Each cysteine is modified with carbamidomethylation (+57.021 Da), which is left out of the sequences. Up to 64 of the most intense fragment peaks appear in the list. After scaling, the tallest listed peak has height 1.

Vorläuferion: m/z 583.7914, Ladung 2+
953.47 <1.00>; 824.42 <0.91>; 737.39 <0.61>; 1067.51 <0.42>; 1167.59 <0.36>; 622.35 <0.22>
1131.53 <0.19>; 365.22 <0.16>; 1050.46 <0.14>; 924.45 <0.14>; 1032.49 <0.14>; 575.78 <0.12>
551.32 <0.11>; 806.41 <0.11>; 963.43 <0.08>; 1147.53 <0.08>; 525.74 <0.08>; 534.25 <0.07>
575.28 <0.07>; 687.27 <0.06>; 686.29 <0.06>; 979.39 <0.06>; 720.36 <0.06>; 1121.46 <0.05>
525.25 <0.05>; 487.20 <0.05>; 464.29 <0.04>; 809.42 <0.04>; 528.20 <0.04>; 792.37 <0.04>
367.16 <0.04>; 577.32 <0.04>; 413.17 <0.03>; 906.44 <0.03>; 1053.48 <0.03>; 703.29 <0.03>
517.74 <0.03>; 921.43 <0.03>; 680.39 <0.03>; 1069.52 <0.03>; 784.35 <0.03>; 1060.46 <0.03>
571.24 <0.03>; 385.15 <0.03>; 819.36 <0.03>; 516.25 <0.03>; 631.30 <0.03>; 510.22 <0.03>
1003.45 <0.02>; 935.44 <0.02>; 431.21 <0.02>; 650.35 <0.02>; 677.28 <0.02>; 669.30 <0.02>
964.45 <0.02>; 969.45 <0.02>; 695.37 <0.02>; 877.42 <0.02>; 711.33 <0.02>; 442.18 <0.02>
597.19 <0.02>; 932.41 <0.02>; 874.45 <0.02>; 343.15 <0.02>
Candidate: VNESDASVFAK 99%
Calculated mass: 1165.5615 Da
Mass error: +5.8 ppm
Explained intensity: 66%
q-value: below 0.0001
Residues whose order the peaks leave open: F9-K11
Fragment annotation:
- 365.22: y3+
- 464.29: y4+
- 551.32: y5+
- 622.35: y6+
- 737.39: y7+
- 824.42: y8+
- 953.47: y9+
- 1067.51: y10+
- 534.25: y10++
- 703.29: b7+
- 720.36: y7-NH3+
- 806.41: y8-H2O+
- 935.44: y9-H2O+
- 1050.46: y10-NH3+
- 525.25: y10-H2O++
- 525.74: y10-NH3++
- 413.17: b4-NH3+
- 528.20: b5-NH3+
- 784.35: b8-H2O+
- 932.41: b9-NH3+
- 1003.45: b10-NH3+
- 575.28: parent-NH3++

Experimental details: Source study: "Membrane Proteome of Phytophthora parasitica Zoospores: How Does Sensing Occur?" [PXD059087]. Biological source: Phytophthora nicotianae. Conditions of this sample: material: zoospore flagella membrane fraction; time: zoospore stage; medium: V8 liquid medium, then 2% water agar for 7 days, zoospores released in water; extract: membrane-enriched (Mem-PER), SDS-PAGE gel band in-gel tryptic digest. Protein digestion was performed with trypsin. The mass spectrometer was timsTOF Pro.